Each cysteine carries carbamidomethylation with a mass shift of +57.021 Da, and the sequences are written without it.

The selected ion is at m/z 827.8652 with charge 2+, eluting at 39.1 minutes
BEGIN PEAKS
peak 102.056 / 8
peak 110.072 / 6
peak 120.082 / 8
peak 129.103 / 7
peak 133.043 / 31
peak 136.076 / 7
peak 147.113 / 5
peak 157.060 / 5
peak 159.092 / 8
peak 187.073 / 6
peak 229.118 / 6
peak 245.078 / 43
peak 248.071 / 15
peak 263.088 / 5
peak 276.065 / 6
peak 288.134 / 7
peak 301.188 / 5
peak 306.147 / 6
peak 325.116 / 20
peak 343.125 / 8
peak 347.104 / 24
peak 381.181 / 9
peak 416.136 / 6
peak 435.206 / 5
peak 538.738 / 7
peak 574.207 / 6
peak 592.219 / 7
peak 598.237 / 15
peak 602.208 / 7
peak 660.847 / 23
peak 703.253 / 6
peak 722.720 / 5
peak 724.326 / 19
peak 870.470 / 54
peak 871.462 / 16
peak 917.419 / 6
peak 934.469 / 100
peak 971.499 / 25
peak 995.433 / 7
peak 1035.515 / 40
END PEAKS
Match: ADCSWTPLNTQM[Oxidation]SK
Estimated confidence: 99%
Modifications: oxidation on M12
Elemental formula: C68H107N19O25S2
Error: +1.9 ppm
Cleavages seen: 7 of 13
Observed mass: 1653.716 Da
Fragment assignments: y1-H2O+ = 129.10, imm(C(cam)) = 133.04, y1+ = 147.11, imm(W) = 159.09, b2+ = 187.07, b3+ = 347.10, y3+ = 381.18, b5-H2O+ = 602.21, b6-H2O+ = 703.25, y6+ = 724.33, y8-CH4SO+ = 870.47, y8+ = 934.47, y9+ = 1035.52

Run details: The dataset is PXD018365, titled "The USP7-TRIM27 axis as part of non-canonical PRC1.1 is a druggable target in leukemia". Derived from Homo sapiens. Sample details: strain: K562; genotype: expressing GFP-RING1B; treatment: vehicle (DMSO); extract: GFP-Trap pull-down. Digest: trypsin. The instrument was Q Exactive, and the fragmentation method was HCD.